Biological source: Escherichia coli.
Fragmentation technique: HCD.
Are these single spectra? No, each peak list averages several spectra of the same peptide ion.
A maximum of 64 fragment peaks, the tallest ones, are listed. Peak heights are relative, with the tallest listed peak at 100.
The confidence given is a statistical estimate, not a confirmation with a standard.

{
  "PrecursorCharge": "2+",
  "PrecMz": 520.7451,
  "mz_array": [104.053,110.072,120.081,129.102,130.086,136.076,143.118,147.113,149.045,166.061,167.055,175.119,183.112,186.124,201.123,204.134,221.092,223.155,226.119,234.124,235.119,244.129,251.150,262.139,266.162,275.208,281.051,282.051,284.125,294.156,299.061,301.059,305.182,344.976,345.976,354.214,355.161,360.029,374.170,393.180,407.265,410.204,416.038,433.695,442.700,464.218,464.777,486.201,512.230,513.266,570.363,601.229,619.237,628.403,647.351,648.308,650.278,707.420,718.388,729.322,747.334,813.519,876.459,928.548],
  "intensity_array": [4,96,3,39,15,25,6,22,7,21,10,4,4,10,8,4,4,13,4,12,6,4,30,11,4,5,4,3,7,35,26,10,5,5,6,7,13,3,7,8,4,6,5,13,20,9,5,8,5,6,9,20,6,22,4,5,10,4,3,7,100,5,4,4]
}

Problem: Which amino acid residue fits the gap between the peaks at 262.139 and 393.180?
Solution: Gap of 131.041 observed, consistent with residue mass 131.040 for methionine (M).

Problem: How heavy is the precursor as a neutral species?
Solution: 1039.476 Da, calculated as (m/z − 1.00728) × 2.

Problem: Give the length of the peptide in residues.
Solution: Its length is 9 residues.

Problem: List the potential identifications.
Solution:
1. (+43.01)-IHPGEAMDK [0.99]

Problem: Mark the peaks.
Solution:
747.334: y7
110.072: immonium H
129.102: a1
294.156: b2
147.113: y1
442.700: y8^2
601.229: internal-PGEAMD
130.086: y1-17
433.695: y8-18^2
355.161: internal-PGEA
262.139: y2
650.278: y6
464.218: y4
486.201: internal-PGEAM
393.180: y3
284.125: internal-PGE
374.170: y7^2
729.322: y7-18
235.119: internal-HP
512.230: parent-17^2
648.308: b6
266.162: a2
104.053: immonium M
244.129: y2-18

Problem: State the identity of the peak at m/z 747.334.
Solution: It is y7 at m/z 747.334: the last 7 residues (PGEAMDK), charge 1+.

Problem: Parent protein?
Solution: Glutamine synthetase (glnA, P0A9C5), residues 387 to 395.

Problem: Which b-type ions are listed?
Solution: b2 and b6.

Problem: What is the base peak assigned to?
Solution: The identity of the m/z 747.334 peak is y7: the last 7 residues (PGEAMDK), charge 1+.